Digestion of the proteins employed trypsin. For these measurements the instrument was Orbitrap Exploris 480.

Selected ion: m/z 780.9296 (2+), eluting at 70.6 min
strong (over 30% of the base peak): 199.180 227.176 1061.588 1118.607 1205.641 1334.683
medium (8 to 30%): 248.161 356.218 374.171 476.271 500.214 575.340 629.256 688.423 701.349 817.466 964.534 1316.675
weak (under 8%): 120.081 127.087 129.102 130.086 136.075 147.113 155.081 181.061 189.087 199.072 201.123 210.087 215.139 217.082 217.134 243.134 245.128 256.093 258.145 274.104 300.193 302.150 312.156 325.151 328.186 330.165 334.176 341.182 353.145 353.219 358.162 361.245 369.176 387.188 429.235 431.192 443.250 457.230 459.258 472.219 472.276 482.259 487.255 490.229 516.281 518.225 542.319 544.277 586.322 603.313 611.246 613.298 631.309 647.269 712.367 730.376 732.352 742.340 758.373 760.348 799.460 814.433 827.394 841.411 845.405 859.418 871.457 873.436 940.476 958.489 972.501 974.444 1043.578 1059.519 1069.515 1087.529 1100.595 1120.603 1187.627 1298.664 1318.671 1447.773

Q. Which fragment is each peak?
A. y1 +K 147.113, y2 +T 248.161, y3 +I 361.245, y4 +D 476.271, y5 +V 575.340, y6 +I 688.423, y7 +E 817.466, y8 +F 964.534, y9 +P 1061.588, y10 +G 1118.607, y11 +S 1205.641, y12 +E 1334.683, y13 +I 1447.773, b2 +LI 227.176, b3 +E 356.218, b4 +S 443.250, b8 873.436, y1-H2O 129.102, y1-NH3 130.086, y7-H2O 799.460, y9-H2O 1043.578, y10-H2O 1100.595, y11-H2O 1187.627, y12-H2O 1316.675, b5-H2O 482.259, a2 199.180, int(GP-CO) 127.087, int(GP) 155.081, int(ES-CO) 189.087, int(ES-H2O) 199.072, int(IT) 215.139, int(ES) 217.082, int(PF-CO) 217.134, int(IE) 243.134, int(PF) 245.128, int(ESG-H2O) 256.093, int(ESG) 274.104, int(GPF) 302.150, int(IES-H2O) 312.156, int(IVD) 328.186, int(IES) 330.165, int(PFE) 374.171, int(IESG) 387.188, int(VDIT) 429.235, int(GPFE) 431.192, int(EIVD) 457.230, int(PFEI) 487.255, int(PFEIV) 586.322, int(PFEIVD) 701.349, imm F 120.081

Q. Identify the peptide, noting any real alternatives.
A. LIESGPFEIVDITK [99%]

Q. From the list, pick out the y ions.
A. y1, y2, y3, y4, y5, y6, y7, y8, y9, y10, y11, y12 and y13.

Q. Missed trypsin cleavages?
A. None.